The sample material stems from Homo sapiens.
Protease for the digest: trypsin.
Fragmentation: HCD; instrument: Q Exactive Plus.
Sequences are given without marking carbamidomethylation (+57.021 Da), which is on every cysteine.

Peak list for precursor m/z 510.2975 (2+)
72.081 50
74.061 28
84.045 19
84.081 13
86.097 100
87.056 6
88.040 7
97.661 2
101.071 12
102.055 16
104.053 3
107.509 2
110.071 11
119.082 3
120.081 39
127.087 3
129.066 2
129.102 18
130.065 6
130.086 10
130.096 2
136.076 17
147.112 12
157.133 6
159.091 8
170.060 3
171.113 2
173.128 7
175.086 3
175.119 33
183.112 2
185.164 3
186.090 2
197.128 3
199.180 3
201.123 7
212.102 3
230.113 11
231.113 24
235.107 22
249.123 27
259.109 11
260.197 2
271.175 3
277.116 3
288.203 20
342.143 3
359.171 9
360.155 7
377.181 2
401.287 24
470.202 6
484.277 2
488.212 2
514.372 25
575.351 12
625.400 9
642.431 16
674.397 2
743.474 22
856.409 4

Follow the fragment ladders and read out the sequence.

Converting the precursor at m/z 510.2975 (2+) to neutral mass gives 1018.580 Da.

From the C-terminus, the y series, with water plus one proton (19.018) as its origin:
y1 175.119: +156.101 = R
y2 288.203: +113.084 = L/I
y3 401.287: +113.084 = L/I
y4 514.372: +113.085 = L/I
y5 642.431: +128.059 = Q
y6 743.474: +101.043 = T
What remains between the final y ion and the whole peptide (MH+)? 276.11 = a gap that may be E + F (this step gives no order)

These singly charged ions give only part of the sequence: <gap 276.11>TQLLLR. Any L could be I.

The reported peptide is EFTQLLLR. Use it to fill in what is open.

276.11 = EF (calculated 276.111)
Total: 1018.581 Da calculated, 1018.580 Da from the precursor.

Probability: 0.99
Peak labels:
  74.061 imm T
  84.045 imm E-H2O
  86.097 imm L/I
  101.071 imm Q
  102.055 a1
  120.081 imm F
  175.119 y1
  212.102 int. TQ-H2O
  230.113 int. TQ
  249.123 a2
  259.109 b2-H2O
  271.175 y2-NH3
  277.116 b2
  288.203 y2
  359.171 int. FTQ-H2O
  360.155 b3-H2O
  377.181 int. FTQ
  401.287 y3
  488.212 b4-H2O
  514.372 y4
  625.400 y5-NH3
  642.431 y5
  743.474 y6